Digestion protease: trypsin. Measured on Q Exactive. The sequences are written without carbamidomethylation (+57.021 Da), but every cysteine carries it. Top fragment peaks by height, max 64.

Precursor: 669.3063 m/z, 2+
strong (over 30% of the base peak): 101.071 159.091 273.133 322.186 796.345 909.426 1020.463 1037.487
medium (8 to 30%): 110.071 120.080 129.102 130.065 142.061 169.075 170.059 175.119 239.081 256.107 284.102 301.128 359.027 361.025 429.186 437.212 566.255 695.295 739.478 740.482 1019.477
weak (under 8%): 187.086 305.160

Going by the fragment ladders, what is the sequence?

For precursor m/z 669.3063 and charge 2+: neutral mass 1336.598 Da.

Beginning at water plus a proton (19.018), read the y ions from the C-terminus:
y1 175.119: +156.101 = R
y2 322.186: +147.067 = F
y3 437.212: +115.026 = D
y4 566.255: +129.043 = E
y5 695.295: +129.040 = E
y6 796.345: +101.050 = T
y7 909.426: +113.081 = L/I
y8 1037.487: +128.061 = Q
Beyond the last y ion, up to the whole peptide (MH+): 300.12 = a gap (could be H + Y, or N + W, in either order)

Starting from a proton (1.007), the b series reads from the N-terminus:
b2 301.128: +300.121 = a gap (could be H + Y, or N + W, in either order)
b3 429.186: +128.058 = Q

What the steps support is <300.121>QLTEEDFR; they leave the rest open. Leu and Ile weigh the same, so both are written L.

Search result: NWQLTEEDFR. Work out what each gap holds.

Gap 300.121 -> NW (300.122)
Calculated mass 1336.605 Da; observed 1336.598 Da.

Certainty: confident
Fragment annotation:
175.119  y1
322.186  y2
437.212  y3
566.255  y4
695.295  y5
796.345  y6
909.426  y7
1037.487  y8
301.128  b2
429.186  b3
305.160  y2-NH3
1019.477  y8-H2O
1020.463  y8-NH3
284.102  b2-NH3
273.133  a2
101.071  immonium Q
120.080  immonium F
159.091  immonium W